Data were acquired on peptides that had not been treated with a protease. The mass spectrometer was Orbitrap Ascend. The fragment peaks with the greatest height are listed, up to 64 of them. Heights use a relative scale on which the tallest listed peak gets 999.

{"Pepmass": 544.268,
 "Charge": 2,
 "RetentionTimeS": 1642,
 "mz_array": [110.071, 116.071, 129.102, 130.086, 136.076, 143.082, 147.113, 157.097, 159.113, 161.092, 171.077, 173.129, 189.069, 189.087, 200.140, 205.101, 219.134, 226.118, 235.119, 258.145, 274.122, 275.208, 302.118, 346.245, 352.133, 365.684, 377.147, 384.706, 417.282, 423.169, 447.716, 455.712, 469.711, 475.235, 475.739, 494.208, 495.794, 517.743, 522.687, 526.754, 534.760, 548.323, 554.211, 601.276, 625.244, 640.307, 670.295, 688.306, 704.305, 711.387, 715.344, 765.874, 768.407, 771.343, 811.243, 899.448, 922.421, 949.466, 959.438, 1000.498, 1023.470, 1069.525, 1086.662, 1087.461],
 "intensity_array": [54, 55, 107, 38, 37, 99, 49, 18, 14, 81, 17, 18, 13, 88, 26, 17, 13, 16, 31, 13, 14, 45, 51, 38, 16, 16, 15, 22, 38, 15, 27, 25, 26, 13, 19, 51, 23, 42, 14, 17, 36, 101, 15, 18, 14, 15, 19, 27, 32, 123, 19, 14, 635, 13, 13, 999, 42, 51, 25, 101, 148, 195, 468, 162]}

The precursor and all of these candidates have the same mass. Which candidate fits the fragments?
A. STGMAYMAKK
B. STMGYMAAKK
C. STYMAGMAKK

B

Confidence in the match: 99%
Peak annotations:
899.448,y8
768.407,y7
711.387,y6
129.102,y1-H2O
548.323,y5
1000.498,y9
143.082,int(AA)
189.087,b2
161.092,a2
302.118,b3-H2O
147.113,y1
275.208,y2
130.086,y1-NH3
346.245,y3
417.282,y4
136.076,immonium Y
200.140,int(AK)
384.706,y7 2+
171.077,b2-H2O
352.133,int(MGY)
377.147,b4
423.169,int(GYMA)
274.122,int(MAA)
189.069,int(MG)